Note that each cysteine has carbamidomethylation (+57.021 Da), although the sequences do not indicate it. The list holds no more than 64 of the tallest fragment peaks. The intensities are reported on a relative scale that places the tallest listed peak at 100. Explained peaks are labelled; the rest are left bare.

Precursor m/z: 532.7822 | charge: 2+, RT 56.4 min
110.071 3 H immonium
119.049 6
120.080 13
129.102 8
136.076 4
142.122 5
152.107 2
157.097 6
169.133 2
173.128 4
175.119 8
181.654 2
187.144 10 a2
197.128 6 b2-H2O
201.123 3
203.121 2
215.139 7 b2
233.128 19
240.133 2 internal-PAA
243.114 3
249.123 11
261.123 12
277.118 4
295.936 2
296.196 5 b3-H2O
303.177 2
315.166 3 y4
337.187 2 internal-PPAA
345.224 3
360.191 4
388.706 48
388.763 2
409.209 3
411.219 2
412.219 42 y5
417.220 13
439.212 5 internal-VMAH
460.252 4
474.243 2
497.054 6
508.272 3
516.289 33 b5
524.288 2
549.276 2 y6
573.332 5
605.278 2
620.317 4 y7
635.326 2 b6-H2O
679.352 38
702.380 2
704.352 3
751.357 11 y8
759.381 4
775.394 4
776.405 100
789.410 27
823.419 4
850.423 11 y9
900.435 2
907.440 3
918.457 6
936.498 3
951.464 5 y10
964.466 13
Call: LTVMAHPPAAG (99%)
PTMs: none | Molecular formula: C47H77N13O13S | Calculated mass: 1063.5485 Da | Precursor error: +1.3 ppm | Intensity explained: 26% | Backbone bonds with an ion: 7 of 10 | Protein match: Transporter PPE51 (PPE51, P9WHY3) | Protein's organism: Mycobacterium tuberculosis | Precursor neutral mass: 1063.550 Da

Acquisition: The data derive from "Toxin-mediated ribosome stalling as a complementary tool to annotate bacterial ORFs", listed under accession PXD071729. The specimen is from Mycobacterium tuberculosis H37Rv. Digestion: trypsin. Source instrument: Orbitrap Eclipse.